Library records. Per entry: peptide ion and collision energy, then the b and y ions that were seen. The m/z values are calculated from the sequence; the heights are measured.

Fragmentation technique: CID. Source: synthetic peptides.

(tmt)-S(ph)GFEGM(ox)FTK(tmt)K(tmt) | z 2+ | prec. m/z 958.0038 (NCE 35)
```
	(376.276 930) y1+
	(397.169 210) b1+
	(564.846 40) y5++
	(593.357 160) y6++
	(601.258 260) b3+
	(657.878 640) y7++
	(730.301 860) b4+
	(731.412 290) y8++
	(733.534 730) y2+
	(759.923 610) y9++
	(770.370 980) b9++
	(787.323 190) b5+
	(834.581 540) y3+
	(934.358 320) b6+
	(981.650 250) y4+
	(1081.426 110) b7+
	(1128.685 60) y5+
	(1182.474 20) b8+
	(1185.707 1000) y6+
	(1314.749 230) y7+
	(1461.818 100) y8+
	(1518.839 640) y9+
	(1539.732 140) b9+
```

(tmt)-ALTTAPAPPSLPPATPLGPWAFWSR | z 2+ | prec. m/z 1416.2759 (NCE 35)
```
	(414.291 50) b2+
	(515.339 110) b3+
	(595.299 20) y4+
	(616.387 210) b4+
	(666.336 20) y5+
	(687.424 510) b5+
	(784.477 50) b6+
	(791.912 60) y14++
	(855.514 560) b7+
	(949.468 50) y7+
	(952.567 10) b8+
	(989.023 150) y18++
	(1006.489 100) y8+
	(1073.068 10) y20++
	(1108.586 20) y21++
	(1119.573 10) y9+
	(1136.651 90) b10+
	(1216.626 350) y10+
	(1249.735 440) b11+
	(1317.674 70) y11+
	(1346.788 20) b12+
	(1388.711 50) y12+
	(1485.764 90) y13+
	(1514.878 30) b14+
	(1582.817 1000) y14+
	(1615.926 70) b15+
	(1695.901 60) y15+
	(1782.933 60) y16+
	(1826.062 20) b17+
	(1879.985 70) y17+
	(1883.084 30) b18+
	(1977.038 480) y18+
	(1980.137 20) b19+
```

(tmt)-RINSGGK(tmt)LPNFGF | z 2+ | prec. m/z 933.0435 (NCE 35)
```
	(370.176 20) y3+
	(386.271 70) b1+
	(499.355 70) b2+
	(554.821 30) y8++
	(581.272 170) y5+
	(583.332 20) y9++
	(586.369 510) b7++
	(613.398 80) b3+
	(642.911 660) b8++
	(683.869 40) y11++
	(691.438 70) b9++
	(694.356 80) y6+
	(700.430 90) b4+
	(740.411 350) y12++
	(748.459 1000) b10++
	(757.452 120) b5+
	(814.473 80) b6+
	(821.993 610) b11++
	(850.504 900) b12++
	(1051.614 60) y7+
	(1108.635 70) y8+
	(1165.657 100) y9+
	(1171.731 160) b7+
	(1252.689 90) y10+
	(1284.815 480) b8+
	(1366.732 60) y11+
	(1381.868 10) b9+
	(1479.816 110) y12+
	(1495.911 20) b10+
```

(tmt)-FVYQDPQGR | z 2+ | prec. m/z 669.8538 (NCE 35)
```
	(377.239 40) b1+
	(457.252 920) y4+
	(476.307 40) b2+
	(639.370 40) b3+
	(767.429 30) b4+
	(863.401 30) y7+
	(882.456 1000) b5+
	(962.469 20) y8+
	(1164.589 10) b8+
```

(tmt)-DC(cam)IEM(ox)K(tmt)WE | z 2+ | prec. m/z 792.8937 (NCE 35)
```
	(345.197 350) b1+
	(505.228 150) b2+
	(618.312 160) b3+
	(626.328 260) b6++
	(691.398 150) y3+
	(719.367 1000) b7++
	(747.354 580) b4+
	(838.433 130) y4+
	(894.390 50) b5+
	(967.476 90) y5+
	(1080.560 40) y6+
	(1240.590 180) y7+
```

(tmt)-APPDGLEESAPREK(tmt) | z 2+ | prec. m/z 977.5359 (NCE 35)
```
	(301.207 60) b1+
	(376.276 20) y1+
	(505.318 10) y2+
	(523.296 10) y7++
	(610.340 290) b4+
	(672.870 340) y10++
	(730.383 70) y11++
	(758.472 60) y4+
	(778.910 60) y12++
	(780.445 10) b6+
	(789.902 20) b13++
	(827.436 1000) y13++
	(829.509 40) y5+
	(909.488 30) b7+
	(916.541 100) y6+
	(1038.531 40) b8+
	(1045.584 70) y7+
	(1125.562 10) b9+
	(1174.627 20) y8+
	(1196.600 20) b10+
	(1287.711 10) y9+
	(1344.732 430) y10+
	(1459.759 20) y11+
	(1556.812 20) y12+
	(1653.865 170) y13+
```